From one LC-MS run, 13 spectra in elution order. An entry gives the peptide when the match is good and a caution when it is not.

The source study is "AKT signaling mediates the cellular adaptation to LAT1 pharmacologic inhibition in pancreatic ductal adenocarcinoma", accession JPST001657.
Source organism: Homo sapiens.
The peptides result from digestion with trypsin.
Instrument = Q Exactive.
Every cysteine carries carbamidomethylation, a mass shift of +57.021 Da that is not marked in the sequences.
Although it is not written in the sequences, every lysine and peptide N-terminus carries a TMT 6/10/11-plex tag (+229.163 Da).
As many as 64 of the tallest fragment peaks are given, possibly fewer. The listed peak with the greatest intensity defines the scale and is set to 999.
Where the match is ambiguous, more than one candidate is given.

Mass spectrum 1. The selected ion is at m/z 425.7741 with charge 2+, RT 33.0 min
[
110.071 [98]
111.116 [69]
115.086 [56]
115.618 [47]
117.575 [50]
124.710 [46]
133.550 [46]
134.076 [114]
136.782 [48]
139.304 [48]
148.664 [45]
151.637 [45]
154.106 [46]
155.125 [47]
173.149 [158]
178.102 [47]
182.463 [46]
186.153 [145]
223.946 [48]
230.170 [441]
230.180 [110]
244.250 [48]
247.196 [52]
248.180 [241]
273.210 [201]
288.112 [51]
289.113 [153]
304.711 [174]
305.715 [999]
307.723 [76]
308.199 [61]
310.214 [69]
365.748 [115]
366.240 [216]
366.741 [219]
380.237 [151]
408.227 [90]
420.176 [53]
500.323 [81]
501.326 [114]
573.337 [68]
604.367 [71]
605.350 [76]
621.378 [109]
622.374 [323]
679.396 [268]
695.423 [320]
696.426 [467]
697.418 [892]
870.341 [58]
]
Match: not identified

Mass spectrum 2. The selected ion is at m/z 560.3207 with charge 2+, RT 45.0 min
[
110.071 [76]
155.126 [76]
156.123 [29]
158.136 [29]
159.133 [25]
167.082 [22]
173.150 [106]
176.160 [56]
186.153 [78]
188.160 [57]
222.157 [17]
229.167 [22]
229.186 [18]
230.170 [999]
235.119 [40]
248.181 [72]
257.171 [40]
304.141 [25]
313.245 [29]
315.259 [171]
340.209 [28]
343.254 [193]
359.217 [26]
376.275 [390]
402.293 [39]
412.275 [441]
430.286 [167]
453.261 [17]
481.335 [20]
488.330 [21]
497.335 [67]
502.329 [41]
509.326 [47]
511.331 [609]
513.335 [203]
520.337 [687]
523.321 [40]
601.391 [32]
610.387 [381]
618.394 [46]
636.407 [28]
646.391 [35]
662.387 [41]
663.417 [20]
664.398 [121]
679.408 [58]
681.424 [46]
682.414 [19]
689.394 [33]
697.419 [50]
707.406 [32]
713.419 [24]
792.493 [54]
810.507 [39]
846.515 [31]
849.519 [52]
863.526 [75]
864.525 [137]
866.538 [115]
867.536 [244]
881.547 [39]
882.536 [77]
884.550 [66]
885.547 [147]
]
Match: unassigned

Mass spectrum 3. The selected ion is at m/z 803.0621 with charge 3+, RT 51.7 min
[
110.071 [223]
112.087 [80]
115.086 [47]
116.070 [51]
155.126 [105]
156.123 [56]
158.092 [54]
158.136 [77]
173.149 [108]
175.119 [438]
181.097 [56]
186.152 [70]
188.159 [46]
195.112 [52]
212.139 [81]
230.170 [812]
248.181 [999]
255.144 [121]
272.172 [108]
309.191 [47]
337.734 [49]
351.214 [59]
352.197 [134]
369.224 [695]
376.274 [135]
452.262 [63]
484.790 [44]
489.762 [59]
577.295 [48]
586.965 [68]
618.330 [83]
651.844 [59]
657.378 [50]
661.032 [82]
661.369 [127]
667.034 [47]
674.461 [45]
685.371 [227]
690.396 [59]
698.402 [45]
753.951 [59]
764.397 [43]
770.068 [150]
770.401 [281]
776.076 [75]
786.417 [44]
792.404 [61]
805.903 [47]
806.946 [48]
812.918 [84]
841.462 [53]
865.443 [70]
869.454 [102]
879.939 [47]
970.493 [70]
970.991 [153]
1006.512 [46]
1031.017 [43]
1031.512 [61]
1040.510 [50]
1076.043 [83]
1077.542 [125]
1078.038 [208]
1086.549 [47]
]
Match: S(ph)PTTTALCLFRM(ox)SEIQAR (0.30) or SPT(ph)TTALCLFRM(ox)SEIQAR (0.05)
Fragment matches (first sequence):
230.170 whole tag
175.119 y1+
770.401 y12++
685.371 y6-H2O+
352.197 y6++
112.087 R-NH3 immonium
158.092 y1-NH3+
577.295 y9++
805.903 y13++
1006.512 y8+
786.417 y7-CH4SO+

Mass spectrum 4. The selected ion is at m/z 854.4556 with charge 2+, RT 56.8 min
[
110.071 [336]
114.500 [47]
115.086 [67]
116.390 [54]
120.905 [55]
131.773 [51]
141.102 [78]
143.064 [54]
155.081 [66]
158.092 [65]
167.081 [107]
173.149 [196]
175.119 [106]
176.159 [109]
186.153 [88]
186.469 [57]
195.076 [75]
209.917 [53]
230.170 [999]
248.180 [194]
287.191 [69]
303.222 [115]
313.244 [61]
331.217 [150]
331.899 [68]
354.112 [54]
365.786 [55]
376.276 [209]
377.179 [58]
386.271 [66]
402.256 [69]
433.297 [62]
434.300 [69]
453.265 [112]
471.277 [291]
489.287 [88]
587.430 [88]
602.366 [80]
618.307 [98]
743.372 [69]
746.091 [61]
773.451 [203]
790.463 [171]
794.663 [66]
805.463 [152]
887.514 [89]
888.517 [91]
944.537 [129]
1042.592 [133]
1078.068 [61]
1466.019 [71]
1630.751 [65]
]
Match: no reliable match

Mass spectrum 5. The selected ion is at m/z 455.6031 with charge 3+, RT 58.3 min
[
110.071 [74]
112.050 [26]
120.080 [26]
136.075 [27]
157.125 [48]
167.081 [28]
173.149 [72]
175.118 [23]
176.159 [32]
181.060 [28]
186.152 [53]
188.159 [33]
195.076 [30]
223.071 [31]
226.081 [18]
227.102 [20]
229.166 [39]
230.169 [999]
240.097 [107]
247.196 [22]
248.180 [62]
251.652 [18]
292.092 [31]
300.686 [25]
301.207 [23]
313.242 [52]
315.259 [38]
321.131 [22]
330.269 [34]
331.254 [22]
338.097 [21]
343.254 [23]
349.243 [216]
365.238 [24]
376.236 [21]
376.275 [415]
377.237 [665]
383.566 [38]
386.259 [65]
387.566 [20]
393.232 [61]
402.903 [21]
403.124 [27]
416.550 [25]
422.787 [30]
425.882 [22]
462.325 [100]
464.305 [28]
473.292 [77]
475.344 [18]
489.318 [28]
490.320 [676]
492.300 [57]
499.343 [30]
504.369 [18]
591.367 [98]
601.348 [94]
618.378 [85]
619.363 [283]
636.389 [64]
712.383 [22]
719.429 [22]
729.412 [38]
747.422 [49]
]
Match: FLEQQNK (0.60)
Fragment matches:
230.169 whole tag
490.320 b2+
377.237 b1+
376.275 y1+
619.363 b3+
349.243 a1+
462.325 a2+
591.367 a3+
601.348 b3-H2O+
618.378 y3+
473.292 y2-NH3+
747.422 b4+
729.412 b4-H2O+
120.080 F immonium
719.429 a4+

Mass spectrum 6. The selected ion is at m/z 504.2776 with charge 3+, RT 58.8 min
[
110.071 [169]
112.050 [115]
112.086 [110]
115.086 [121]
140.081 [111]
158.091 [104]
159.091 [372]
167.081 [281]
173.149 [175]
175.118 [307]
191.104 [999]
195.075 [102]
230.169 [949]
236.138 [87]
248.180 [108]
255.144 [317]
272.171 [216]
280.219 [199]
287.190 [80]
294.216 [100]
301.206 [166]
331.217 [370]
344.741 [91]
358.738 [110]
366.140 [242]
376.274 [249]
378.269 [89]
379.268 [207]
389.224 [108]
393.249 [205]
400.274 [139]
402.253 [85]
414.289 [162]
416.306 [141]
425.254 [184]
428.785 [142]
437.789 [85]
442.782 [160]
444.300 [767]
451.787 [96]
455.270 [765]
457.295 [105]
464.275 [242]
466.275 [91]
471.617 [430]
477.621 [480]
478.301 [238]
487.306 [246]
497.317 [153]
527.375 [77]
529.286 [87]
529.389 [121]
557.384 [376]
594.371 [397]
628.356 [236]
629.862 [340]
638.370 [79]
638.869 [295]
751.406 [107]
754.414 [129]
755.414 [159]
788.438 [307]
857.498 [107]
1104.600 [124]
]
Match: KES(ph)VAWPR (0.98)
Mods: phosphorylation on S3 | Precursor error: -0.1 ppm | Share of listed intensity explained: 27%
Fragment matches:
230.169 whole tag
471.617 precursor-H3PO4+++
159.091 W immonium
255.144 y2-NH3+
175.118 y1+
478.301 b5-H3PO4++
628.356 y5+
272.171 y2+
393.249 b3-H3PO4++
442.782 b4-H3PO4++
358.738 b2++
112.086 R-NH3 immonium
158.091 y1-NH3+
294.216 b1++
529.286 y4+

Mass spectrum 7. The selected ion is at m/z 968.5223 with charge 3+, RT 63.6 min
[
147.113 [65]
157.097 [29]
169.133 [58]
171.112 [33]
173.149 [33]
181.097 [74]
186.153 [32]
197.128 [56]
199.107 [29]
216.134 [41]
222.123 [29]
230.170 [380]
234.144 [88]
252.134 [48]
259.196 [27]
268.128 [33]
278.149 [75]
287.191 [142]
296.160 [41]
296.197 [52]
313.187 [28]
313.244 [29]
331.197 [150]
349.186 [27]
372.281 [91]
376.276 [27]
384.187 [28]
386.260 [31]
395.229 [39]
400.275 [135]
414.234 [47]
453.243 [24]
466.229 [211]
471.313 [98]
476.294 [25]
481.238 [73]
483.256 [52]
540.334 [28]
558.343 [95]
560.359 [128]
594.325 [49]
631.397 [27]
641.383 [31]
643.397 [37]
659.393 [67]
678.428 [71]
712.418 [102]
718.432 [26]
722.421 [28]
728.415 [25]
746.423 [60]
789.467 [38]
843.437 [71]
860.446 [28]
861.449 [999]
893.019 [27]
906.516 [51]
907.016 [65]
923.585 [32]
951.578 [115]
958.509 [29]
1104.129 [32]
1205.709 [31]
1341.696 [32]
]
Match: none found

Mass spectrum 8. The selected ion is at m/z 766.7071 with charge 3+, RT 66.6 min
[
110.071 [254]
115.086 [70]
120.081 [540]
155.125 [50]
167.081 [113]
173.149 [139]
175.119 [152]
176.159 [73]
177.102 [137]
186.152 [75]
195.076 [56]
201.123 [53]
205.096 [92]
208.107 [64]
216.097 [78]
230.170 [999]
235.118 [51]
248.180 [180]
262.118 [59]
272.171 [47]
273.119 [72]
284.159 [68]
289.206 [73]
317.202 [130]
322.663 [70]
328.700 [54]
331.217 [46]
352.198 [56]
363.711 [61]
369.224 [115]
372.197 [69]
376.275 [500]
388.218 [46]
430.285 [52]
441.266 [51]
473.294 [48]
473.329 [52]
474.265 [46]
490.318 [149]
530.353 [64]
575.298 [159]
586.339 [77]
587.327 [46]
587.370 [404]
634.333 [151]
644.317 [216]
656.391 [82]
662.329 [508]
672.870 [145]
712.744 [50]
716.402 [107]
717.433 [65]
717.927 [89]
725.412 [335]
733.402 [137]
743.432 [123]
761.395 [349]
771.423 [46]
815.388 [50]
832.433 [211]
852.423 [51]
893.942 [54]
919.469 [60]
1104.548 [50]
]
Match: EESSVTSEENNFENPK (0.70)
Fragment matches:
230.170 whole tag
120.081 F immonium
662.329 b4+
376.275 y1+
587.370 y3+
761.395 b5+
644.317 b4-H2O+
575.298 b3+
716.402 y4+
473.329 y2+
331.217 a1+

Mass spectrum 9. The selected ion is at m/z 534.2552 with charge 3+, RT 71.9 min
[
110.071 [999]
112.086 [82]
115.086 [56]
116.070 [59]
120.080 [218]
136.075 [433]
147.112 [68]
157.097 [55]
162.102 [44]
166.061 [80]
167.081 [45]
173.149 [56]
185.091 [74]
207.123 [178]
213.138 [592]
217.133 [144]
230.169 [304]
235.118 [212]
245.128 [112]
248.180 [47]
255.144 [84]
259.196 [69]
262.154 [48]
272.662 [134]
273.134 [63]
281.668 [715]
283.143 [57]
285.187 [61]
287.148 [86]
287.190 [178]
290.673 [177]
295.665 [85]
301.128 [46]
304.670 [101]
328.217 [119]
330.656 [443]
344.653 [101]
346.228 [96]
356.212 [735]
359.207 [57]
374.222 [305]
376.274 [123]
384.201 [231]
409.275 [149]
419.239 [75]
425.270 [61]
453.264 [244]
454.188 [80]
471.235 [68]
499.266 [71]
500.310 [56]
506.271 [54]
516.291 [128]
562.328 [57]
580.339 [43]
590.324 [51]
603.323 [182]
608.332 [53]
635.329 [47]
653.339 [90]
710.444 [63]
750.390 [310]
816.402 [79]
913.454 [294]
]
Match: no reliable match

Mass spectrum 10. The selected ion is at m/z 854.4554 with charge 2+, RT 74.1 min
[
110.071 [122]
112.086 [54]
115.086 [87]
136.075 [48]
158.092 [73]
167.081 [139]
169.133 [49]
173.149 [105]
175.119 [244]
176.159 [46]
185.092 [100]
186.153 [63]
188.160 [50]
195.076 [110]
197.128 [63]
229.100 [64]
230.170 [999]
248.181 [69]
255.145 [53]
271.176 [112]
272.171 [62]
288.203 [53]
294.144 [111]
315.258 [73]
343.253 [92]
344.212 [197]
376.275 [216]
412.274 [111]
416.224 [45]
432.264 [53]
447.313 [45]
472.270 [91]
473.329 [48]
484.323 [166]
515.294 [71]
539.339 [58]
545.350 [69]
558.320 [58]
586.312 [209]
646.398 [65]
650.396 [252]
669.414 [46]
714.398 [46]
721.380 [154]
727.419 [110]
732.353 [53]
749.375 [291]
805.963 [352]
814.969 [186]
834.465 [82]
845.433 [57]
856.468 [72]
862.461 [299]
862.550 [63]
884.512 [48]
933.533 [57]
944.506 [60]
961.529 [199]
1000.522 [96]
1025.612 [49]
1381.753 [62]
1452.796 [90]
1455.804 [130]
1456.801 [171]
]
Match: IS(ph)GSLVDTSYK (0.60) or ISGS(ph)LVDTSYK (0.10)
Fragment matches (first sequence):
230.170 whole tag
749.375 b5-H2O+
376.275 y1+
412.274 b2-H3PO4+
727.419 y4+
343.253 b1+
315.258 a1+
539.339 y2+
845.433 precursor-H2O++
136.075 Y immonium
669.414 b5-H3PO4+

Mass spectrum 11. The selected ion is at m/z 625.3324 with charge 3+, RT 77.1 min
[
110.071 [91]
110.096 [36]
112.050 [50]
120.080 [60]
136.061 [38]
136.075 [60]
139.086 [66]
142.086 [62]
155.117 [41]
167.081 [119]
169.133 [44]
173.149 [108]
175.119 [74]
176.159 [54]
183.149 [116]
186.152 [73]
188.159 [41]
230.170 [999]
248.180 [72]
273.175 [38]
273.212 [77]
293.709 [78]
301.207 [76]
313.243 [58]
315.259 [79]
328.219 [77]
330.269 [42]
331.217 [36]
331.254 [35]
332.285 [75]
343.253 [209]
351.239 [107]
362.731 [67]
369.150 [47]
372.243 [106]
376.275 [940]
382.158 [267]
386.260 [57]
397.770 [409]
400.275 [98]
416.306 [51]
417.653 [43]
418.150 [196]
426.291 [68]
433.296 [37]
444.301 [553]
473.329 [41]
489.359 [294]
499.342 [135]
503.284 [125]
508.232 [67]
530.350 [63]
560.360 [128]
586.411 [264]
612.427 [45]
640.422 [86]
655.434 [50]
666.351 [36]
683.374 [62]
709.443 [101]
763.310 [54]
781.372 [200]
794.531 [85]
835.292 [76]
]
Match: not identified

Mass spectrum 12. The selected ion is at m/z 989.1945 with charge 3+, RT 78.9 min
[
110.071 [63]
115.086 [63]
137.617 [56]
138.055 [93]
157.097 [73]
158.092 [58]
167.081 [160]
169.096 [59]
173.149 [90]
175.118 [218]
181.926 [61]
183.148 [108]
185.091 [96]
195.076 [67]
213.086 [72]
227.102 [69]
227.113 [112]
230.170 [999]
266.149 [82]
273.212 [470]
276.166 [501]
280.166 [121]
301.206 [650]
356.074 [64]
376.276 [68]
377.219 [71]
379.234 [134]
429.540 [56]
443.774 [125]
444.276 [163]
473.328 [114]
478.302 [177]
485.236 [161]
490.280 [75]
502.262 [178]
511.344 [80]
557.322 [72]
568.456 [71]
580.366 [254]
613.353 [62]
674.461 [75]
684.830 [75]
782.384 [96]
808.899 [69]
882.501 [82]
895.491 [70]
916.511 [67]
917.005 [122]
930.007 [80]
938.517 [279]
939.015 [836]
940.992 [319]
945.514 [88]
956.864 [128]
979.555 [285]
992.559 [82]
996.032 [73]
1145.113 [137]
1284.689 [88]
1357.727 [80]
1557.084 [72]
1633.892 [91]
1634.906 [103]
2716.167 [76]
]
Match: unknown

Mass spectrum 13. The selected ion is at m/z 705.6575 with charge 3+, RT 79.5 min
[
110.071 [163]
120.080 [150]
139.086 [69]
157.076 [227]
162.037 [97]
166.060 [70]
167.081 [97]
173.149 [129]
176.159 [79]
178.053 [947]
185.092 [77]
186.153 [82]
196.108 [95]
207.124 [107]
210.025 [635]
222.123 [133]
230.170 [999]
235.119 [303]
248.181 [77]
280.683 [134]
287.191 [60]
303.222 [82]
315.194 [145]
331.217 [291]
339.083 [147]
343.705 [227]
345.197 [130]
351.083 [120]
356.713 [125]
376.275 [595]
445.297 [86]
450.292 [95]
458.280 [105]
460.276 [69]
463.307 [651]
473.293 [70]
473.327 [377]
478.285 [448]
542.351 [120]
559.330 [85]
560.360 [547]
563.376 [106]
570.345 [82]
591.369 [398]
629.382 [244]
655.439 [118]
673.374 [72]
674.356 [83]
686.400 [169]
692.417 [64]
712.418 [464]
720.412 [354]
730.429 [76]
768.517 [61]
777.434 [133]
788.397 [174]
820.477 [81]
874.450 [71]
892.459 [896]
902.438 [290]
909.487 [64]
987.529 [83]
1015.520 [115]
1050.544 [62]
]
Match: unassigned